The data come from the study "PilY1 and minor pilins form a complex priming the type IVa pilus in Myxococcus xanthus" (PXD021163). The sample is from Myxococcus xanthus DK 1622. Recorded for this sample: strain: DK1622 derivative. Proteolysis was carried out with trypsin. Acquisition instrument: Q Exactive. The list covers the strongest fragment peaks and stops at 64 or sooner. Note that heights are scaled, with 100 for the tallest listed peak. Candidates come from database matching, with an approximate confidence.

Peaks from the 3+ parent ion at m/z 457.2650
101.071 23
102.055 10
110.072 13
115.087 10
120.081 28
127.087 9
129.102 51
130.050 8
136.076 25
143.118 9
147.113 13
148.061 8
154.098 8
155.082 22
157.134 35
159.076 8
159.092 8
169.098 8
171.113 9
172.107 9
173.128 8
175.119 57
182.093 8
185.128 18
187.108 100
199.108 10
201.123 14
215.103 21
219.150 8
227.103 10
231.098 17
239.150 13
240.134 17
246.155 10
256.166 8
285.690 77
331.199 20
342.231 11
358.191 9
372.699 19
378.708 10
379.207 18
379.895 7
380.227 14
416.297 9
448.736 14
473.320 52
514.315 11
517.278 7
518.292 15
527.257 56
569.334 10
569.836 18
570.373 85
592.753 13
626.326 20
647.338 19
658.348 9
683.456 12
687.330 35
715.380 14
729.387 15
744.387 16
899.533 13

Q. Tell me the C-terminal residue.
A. Arginine, i.e. R.

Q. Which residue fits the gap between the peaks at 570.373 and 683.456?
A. Gap: 113.083 | Match: leucine or isoleucine (L/I) | Residue mass: 113.084

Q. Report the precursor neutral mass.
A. From (m/z − 1.00728) × 3 we get 1368.773 Da.

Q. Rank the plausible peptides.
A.
#1 DVQKTDLPGLKR (very high)

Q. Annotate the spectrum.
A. [(175.12, "y1"), (416.30, "y3"), (473.32, "y4"), (570.37, "y5"), (285.69, "y5 2+"), (683.46, "y6"), (342.23, "y6 2+"), (899.53, "y8"), (514.32, "y9 2+"), (215.10, "b2"), (687.33, "b6"), (569.33, "y10-H2O 2+"), (569.84, "y10-NH3 2+"), (187.11, "a2"), (127.09, "internal PG-CO"), (143.12, "internal GL-CO"), (155.08, "internal PG"), (171.11, "internal GL"), (101.07, "imm Q")]